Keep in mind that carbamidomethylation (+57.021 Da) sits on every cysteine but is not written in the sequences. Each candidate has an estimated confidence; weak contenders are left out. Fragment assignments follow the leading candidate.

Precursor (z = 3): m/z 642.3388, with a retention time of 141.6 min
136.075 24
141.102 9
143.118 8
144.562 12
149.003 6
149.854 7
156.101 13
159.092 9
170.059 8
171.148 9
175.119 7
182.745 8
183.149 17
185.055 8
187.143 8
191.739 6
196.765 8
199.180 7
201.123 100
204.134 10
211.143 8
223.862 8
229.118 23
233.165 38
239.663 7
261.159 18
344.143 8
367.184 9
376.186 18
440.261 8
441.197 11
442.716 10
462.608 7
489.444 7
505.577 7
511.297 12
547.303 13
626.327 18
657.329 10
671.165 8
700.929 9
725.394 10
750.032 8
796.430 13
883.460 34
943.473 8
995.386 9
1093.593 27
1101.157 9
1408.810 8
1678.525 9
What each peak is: internal-PL-CO at 183.149; a2 at 201.123; y2 at 204.134; internal-PL at 211.143; b2 at 229.118; internal-IF-CO at 233.165; internal-IF at 261.159; internal-LDD at 344.143; b3 at 376.186; y4 at 440.261; internal-LDDP at 441.197; y5 at 511.297; y11^2 at 547.303; y6 at 626.327; y7 at 725.394; y8 at 796.430; y9 at 883.460; y11 at 1093.593
Rank 1: DIFLLDDPLSAVDAHVGK
Estimated confidence: secure, 99%
Modified residues: none
Formula: C87H137N21O28
Matched intensity: 57%
Cleavages seen: 10 of 17
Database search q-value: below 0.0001
Protein: ATP-binding cassette sub-family C member 5 (abcc12, A0A8P4GDD4)
Location: 668-685
Measured neutral mass: 1923.995 Da
Order not shown by the fragments: D1-I2, L4-D7, P8-L9, H15-V16, G17-K18

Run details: Taxonomy: Dicentrarchus labrax. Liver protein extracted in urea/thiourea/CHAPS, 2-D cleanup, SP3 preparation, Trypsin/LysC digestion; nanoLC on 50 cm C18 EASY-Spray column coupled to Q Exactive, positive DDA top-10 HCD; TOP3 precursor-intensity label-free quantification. Recorded for this sample: material: liver; time: 85 days of feeding. Peptides were produced with trypsin as the protease. Note that the instrument was Q Exactive.